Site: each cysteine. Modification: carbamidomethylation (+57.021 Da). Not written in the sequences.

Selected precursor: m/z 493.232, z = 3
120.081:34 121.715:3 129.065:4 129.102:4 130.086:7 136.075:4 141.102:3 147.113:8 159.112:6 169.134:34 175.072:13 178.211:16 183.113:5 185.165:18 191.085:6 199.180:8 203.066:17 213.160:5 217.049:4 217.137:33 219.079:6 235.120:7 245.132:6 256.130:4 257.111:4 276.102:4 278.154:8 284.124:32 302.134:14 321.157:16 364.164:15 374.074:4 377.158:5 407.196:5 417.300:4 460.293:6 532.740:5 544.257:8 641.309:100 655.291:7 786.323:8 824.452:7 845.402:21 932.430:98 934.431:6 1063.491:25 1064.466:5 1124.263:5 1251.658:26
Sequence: N(+0.98)SVLMSGFPHEMK (prob. 95%)
Modified residues: deamidation on N1 | Molecular formula: C64H100N16O20S2 | Calculated monoisotopic mass: 1476.6741 Da | Bonds covered: 9 of 12 | Residues the ladder does not order: N1-S2, L4-M5, G7-F8
Peak annotations:
m/z 641.309: y5
m/z 932.430: y8
m/z 120.081: Imm-F
m/z 217.137: LM-CO internal
m/z 284.124: b3-H2O
m/z 845.402: y7
m/z 185.165: VL-CO internal
m/z 203.066: b2
m/z 321.157: y5^2
m/z 364.164: PHE internal
m/z 302.134: b3
m/z 175.072: a2
m/z 147.113: y1
m/z 278.154: y2
m/z 544.257: y4
m/z 235.120: PH internal
m/z 130.086: y1-NH3
m/z 191.085: MS-CO internal
m/z 219.079: MS internal
m/z 934.431: b9
m/z 245.132: LM internal
m/z 213.160: VL internal
m/z 407.196: y3
m/z 276.102: MSG internal
m/z 129.102: y1-H2O

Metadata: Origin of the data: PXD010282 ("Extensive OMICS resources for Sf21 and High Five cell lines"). Species in the dataset: Spodoptera frugiperda and Trichoplusia ni. The sample: strain: High Five; material: cells; extract: tryptic peptides, high pH reversed-phase prefractionated; method: MaxQuant Andromeda peak list, HCD FTMS. Protein digestion was performed with trypsin. Where isotope peaks gave a fragment's charge, it was converted to its singly charged m/z.